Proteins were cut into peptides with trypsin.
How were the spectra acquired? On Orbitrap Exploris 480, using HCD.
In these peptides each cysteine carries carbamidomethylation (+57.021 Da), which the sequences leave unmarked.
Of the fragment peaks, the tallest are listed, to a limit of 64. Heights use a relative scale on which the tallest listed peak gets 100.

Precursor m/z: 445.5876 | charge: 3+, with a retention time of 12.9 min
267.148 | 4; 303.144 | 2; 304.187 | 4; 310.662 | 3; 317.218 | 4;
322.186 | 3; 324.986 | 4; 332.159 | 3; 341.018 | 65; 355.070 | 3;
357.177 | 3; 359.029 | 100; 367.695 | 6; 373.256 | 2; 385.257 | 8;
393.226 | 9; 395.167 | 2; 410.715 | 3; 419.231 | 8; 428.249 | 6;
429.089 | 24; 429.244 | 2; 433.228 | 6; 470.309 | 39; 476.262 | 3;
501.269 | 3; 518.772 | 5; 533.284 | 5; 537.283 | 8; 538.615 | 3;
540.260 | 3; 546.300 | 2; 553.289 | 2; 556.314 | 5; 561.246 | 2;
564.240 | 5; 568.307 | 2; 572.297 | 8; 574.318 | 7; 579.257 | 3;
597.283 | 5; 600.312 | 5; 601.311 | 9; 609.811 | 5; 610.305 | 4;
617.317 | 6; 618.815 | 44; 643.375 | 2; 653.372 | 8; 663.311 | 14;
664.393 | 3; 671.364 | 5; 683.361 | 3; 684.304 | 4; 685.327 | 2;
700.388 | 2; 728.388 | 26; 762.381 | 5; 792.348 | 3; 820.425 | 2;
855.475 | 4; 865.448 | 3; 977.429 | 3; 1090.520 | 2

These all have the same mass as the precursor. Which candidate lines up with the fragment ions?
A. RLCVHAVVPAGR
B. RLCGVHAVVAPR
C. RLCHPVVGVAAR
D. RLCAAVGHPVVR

D.

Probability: 0.99
Fragment matches:
mz,ion
304.19,y5^2
373.26,y3
433.23,b8^2
470.31,y4
533.28,y10^2
572.30,b5
643.38,a6
664.39,y6
671.36,b6
700.39,a7
728.39,b7
865.45,b8
Apparently also in the isolation window: AEHGPSASGM(+15.99)AFR [z=3] - y2 322.19, y3 393.23, b4 395.17, y4 540.26, y5 597.28